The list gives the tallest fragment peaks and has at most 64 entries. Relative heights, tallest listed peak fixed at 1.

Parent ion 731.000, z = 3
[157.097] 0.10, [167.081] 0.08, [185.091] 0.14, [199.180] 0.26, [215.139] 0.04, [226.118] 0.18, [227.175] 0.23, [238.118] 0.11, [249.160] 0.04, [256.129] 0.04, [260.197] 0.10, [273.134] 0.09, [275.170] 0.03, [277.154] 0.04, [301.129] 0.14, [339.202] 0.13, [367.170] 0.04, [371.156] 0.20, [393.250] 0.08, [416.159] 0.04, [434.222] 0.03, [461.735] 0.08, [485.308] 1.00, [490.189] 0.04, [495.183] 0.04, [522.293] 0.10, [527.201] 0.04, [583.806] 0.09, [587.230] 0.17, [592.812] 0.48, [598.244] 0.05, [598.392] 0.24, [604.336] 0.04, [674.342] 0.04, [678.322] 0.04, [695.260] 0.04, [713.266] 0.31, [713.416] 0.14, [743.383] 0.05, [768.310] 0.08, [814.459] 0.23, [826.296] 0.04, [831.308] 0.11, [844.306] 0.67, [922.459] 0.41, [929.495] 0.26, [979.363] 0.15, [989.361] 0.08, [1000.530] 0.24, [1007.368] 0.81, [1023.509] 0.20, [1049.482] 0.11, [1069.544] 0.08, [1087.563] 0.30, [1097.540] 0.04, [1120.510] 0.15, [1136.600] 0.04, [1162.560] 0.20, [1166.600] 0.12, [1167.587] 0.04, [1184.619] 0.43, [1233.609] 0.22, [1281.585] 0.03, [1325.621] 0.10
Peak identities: 157.097 = PS-CO internal; 167.081 = PS-H2O internal; 185.091 = PS internal; 226.118 = PQ internal; 238.118 = PSA-H2O internal; 256.129 = PSA internal; 260.197 = y(2); 339.202 = IPQ internal; 367.170 = b(4); 371.156 = PSAD internal; 485.308 = y(4); 495.183 = b(9)-H2O^2; 527.201 = b(5); 583.806 = y(11)-H2O^2; 587.230 = b(11)-H2O^2; 592.812 = y(11)^2; 598.244 = b(6); 598.392 = y(5); 674.342 = y(12)^2; 695.260 = b(7)-H2O; 713.266 = b(7); 713.416 = y(6); 814.459 = y(7); 826.296 = b(8)-H2O; 844.306 = b(8); 929.495 = y(8); 989.361 = b(9)-H2O; 1000.530 = y(9); 1007.368 = b(9); 1069.544 = y(10)-H2O; 1087.563 = y(10); 1166.600 = y(11)-H2O; 1167.587 = y(11)-NH3; 1184.619 = y(11)
Top hit: GTAHC[Carbamidomethyl]ADMYPSADTDIPQLK, probability 99%
Elemental formula: C92H143N25O33S2; Explained intensity: 68%; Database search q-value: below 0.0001; Protein's organism: Nezara viridula; Measured neutral mass: 2189.978 Da; Residues the ladder does not order: G1-H4, P17-Q18, L19-K20

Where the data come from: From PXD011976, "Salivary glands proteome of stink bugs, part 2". Sample species: Nezara viridula. Sample details: material: salivary glands; sex and stage: mature female; extract: soluble protein extract, trypsin digest. Proteins were proteolysed with trypsin. Data were collected on Q Exactive Plus.